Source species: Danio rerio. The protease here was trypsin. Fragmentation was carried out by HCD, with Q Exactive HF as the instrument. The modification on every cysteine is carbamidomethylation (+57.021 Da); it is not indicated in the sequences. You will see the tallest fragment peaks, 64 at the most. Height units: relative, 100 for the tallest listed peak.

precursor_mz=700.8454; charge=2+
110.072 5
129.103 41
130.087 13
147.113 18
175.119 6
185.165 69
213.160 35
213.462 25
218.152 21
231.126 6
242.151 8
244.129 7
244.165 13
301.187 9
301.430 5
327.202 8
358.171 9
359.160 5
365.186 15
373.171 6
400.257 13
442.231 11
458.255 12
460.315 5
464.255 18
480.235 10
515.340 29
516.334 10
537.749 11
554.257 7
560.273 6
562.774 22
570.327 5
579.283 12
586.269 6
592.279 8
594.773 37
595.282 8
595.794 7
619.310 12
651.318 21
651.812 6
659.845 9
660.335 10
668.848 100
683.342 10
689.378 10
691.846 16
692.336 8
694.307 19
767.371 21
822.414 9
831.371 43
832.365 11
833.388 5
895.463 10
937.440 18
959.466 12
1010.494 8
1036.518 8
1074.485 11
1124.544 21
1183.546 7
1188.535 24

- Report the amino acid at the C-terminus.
  Lysine, written K.

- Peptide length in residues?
  It has 12 residues.

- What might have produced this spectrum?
  VINDKHDDVM(+15.99)AK
Posterior probability: 0.99

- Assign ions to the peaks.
  immonium H at 110.072 | y1-H2O at 129.103 | y1-NH3 at 130.087 | y1 at 147.113 | a2 at 185.165 | b2 at 213.160 | y2 at 218.152 | int. DK at 244.129 | y3-CH4SO at 301.187 | b3 at 327.202 | int. NDK at 358.171 | y3 at 365.186 | y4-CH4SO at 400.257 | b4 at 442.231 | y4 at 464.255 | y8²⁺ at 480.235 | y9²⁺ at 537.749 | y10-CH4SO²⁺ at 562.774 | b5 at 570.327 | y5 at 579.283 | b10²⁺ at 592.279 | y10²⁺ at 594.773 | y11-CH4SO²⁺ at 619.310 | y11²⁺ at 651.318 | precursor-CH4SO²⁺ at 668.848 | b6-H2O at 689.378 | precursor-H2O²⁺ at 691.846 | precursor-NH3²⁺ at 692.336 | y6 at 694.307 | y7-CH4SO at 767.371 | b7 at 822.414 | y7 at 831.371 | y8-CH4SO at 895.463 | b8 at 937.440 | y8 at 959.466 | y9-CH4SO at 1010.494 | b9 at 1036.518 | y9 at 1074.485 | y10-CH4SO at 1124.544 | b10 at 1183.546 | y10 at 1188.535

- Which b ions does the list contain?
  b2, b3, b4, b5, b7, b8, b9 and b10.

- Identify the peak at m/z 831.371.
  Peak at m/z 831.371, assigned y7: the last 7 residues (HDDVMAK), charge 1+.

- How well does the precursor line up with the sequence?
  Calculated m/z: 700.8456; error: -0.2 ppm.